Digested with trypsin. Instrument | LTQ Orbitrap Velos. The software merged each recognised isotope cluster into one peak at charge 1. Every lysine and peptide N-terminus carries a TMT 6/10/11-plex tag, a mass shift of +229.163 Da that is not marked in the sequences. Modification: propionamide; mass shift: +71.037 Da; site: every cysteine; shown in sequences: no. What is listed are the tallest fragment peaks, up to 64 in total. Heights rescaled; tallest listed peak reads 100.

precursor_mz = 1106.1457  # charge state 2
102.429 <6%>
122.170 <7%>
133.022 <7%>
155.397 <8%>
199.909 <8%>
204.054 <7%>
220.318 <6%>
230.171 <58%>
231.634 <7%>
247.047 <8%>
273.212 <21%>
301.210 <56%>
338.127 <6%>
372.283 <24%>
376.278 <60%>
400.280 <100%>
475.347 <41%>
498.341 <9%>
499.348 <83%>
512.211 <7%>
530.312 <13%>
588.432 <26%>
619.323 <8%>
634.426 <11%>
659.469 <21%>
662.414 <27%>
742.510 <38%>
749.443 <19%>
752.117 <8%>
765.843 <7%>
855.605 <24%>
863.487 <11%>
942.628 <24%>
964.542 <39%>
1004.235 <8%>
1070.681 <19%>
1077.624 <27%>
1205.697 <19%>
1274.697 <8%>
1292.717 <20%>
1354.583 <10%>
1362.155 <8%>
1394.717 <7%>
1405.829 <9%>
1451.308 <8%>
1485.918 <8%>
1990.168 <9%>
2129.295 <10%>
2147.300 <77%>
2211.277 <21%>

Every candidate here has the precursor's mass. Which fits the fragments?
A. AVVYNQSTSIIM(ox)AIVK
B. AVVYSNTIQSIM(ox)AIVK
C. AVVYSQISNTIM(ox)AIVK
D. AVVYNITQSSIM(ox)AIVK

Option: B; peptide: AVVYSNTIQSIM(ox)AIVK.

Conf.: very strong, 99%
Annotation: y1 376.278, y2 475.347, y3 588.432, y4 659.469, b1 301.210, b2 400.280, b3 499.348, b4 662.414, b5 749.443, b6 863.487, b7 964.542, b8 1077.624, b10 1292.717, y5-CH4SO 742.510, y7-CH4SO 942.628, y8-CH4SO 1070.681, b10-H2O 1274.697, a1 273.212, a2 372.283, intact tag 230.171